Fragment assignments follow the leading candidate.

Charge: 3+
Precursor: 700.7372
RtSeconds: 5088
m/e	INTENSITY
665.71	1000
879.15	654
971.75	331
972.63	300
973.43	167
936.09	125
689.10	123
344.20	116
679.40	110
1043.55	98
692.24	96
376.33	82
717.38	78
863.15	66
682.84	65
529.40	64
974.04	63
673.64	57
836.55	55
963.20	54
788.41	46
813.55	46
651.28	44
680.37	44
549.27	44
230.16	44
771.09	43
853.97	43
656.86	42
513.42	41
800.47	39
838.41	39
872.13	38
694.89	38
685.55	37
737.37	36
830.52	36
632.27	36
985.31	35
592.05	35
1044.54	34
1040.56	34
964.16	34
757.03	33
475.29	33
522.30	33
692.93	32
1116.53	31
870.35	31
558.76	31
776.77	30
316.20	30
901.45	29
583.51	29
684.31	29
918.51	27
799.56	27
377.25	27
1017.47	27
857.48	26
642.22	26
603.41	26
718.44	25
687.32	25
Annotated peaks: 376.33: y(1); 475.29: y(2); 603.41: y(3); 1043.55: y(8); 522.30: y(8)²⁺; 656.86: y(10)²⁺; 692.24: y(11)²⁺; 757.03: y(12)²⁺; 830.52: y(13)²⁺; 879.15: y(14)²⁺; 344.20: b(1); 717.38: b(4); 788.41: b(5); 901.45: b(6); 529.40: b(7)²⁺; 685.55: b(11)²⁺; 813.55: b(13)²⁺; 863.15: b(14)²⁺; 316.20: a(1); 377.25: y(1) iso1; 718.44: b(4) iso1; 1044.54: y(8) iso1
ID: (+229.16)-NPFEAIRPGSAQQVK(+229.16) (very strong)
Modified residues: a TMT 6/10/11-plex tag on the N-terminus and a TMT 6/10/11-plex tag on K15
Molecular formula: C88[13C]8H156N24[15N]2O26
Calculated monoisotopic mass: 2099.1893 Da
Share of listed intensity explained: 33%
Protein: Claspin (CLSPN, Q9HAW4)
Position in protein: 1237-1251
Organism: Homo sapiens

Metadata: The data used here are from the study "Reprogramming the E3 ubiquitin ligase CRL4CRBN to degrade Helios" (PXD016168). The sample under study is from Homo sapiens. Experimental condition: run type: fraction series; strain: Jurkat; material: cells; health: T-cell acute lymphoblastic leukemia cell line; time: 4 hours; tmt channels: vehicle (DMSO) x3, ALV1 1 µM, ALV2 1 µM; fraction: 5. Digestion of the proteins employed trypsin. Spectra were acquired by CID fragmentation; the instrument was Orbitrap Fusion Lumos. Fragment m/z values are accurate only to about 0.5.